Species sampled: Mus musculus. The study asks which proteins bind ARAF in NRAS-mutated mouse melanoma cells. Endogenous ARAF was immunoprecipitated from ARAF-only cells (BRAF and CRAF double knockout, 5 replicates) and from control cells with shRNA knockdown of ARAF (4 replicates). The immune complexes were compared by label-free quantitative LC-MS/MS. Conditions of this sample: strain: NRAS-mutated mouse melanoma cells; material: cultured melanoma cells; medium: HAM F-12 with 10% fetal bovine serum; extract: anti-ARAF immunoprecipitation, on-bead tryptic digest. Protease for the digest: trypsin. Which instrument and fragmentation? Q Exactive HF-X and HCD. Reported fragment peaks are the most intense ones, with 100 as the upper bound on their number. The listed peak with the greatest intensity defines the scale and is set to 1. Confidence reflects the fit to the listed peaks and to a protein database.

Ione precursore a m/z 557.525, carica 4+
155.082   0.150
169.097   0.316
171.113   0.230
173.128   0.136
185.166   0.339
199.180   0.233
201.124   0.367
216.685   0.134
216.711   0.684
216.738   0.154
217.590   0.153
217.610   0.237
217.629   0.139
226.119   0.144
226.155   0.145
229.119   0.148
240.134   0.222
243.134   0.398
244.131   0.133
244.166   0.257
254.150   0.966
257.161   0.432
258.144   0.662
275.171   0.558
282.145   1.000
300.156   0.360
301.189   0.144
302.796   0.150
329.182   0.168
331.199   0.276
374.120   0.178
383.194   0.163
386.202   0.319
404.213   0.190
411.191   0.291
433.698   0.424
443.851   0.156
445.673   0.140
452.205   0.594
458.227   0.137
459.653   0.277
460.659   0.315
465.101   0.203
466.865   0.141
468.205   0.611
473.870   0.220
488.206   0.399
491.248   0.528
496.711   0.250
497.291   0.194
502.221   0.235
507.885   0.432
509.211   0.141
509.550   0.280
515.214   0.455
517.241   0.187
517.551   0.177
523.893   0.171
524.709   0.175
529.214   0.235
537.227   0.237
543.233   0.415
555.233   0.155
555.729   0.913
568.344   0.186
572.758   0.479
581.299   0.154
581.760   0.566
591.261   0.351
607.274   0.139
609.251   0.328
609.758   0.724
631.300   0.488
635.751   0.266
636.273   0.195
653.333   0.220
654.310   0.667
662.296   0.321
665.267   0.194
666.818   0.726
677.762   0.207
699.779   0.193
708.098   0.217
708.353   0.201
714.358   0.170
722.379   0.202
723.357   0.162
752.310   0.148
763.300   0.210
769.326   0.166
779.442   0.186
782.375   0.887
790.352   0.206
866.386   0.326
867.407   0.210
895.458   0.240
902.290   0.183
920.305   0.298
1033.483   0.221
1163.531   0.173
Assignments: y2-H2O 258.144, y9(2+) 517.241, y10-H2O(2+) 572.758, y10(2+) 581.760, y5 591.261, y11(2+) 631.300, b5 653.333, y6 662.296, y12(2+) 666.818, y13-H2O(2+) 714.358, y13(2+) 723.357, b6 782.375, y7 790.352, b7 895.458, y9 1033.483
Shortlist:
#1 KTFFEELAVEDKQAGEEEK | 0.99
Elemental formula: C98H151N23O36
Monoisotopic mass: 2226.0692 Da
Intensity explained: 20%
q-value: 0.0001
From protein: ATP-binding cassette sub-family F member 1 (Abcf1, Q6P542)
Protein's organism: Mus musculus
Measured neutral mass: 2226.071 Da
Residues the ladder does not order: K1-E5, D11-K12, G15-K19